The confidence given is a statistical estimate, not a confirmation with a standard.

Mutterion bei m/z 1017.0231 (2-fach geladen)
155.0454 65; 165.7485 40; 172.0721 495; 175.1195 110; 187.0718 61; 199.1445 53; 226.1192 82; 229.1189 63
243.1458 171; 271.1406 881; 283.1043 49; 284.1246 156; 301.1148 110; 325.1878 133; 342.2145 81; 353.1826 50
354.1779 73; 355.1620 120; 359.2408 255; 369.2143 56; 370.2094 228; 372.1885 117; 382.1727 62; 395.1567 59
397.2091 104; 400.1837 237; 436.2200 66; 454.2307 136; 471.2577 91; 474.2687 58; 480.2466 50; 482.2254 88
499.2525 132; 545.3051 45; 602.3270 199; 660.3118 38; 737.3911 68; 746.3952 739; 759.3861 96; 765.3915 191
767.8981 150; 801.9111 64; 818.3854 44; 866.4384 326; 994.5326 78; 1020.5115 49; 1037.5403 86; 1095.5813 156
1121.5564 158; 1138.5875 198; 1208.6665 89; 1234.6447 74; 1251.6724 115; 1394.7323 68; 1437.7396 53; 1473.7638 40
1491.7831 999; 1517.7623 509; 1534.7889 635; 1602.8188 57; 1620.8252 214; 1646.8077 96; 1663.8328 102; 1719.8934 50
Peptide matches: {"GNVVEPGEITK[Carbamyl]TYGADALR": 0.90}
Mods: carbamylation on K11
Elemental formula: C87H141N25O31
Theoretical neutral mass: 2032.0225 Da
Bonds covered: 15 of 18
Protein: Valine--tRNA ligase (valS, Q6LZP0)
Protein's organism: Methanococcus maripaludis
Residues whose order the peaks leave open: G1-N2, G7-E8, A17-L18
Peak annotations:
| m/z | ion |
|---|---|
| 175.1195 | y1 |
| 359.2408 | y3 |
| 474.2687 | y4 |
| 545.3051 | y5 |
| 602.3270 | y6 |
| 765.3915 | y7 |
| 866.4384 | y8 |
| 1037.5403 | y9 |
| 1138.5875 | y10 |
| 1251.6724 | y11 |
| 1437.7396 | y13 |
| 1534.7889 | y14 |
| 767.8981 | y14 2+ |
| 1663.8328 | y15 |
| 172.0721 | b2 |
| 271.1406 | b3 |
| 370.2094 | b4 |
| 499.2525 | b5 |
| 342.2145 | y3-NH3 |
| 1020.5115 | y9-NH3 |
| 1121.5564 | y10-NH3 |
| 1234.6447 | y11-NH3 |
| 1517.7623 | y14-NH3 |
| 759.3861 | y14-NH3 2+ |
| 1646.8077 | y15-NH3 |
| 155.0454 | b2-NH3 |
| 353.1826 | b4-NH3 |
| 482.2254 | b5-NH3 |
| 243.1458 | a3 |
| 471.2577 | a5 |
| 187.0718 | int GE |
| 199.1445 | int VV |
| 229.1189 | int VE |
| 284.1246 | int EPG |
| 397.2091 | int PGEI |
| 436.2200 | int K[Carbamyl]TY |

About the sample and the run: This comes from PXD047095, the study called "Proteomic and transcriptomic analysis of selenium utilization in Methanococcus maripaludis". The sample was sourced from Methanococcus maripaludis. The sample: strain: JJ (DSM 2067); genome: CP026606; material: cells; medium: McSe medium. enzyme=trypsin. Instrument and fragmentation method: Q Exactive, HCD.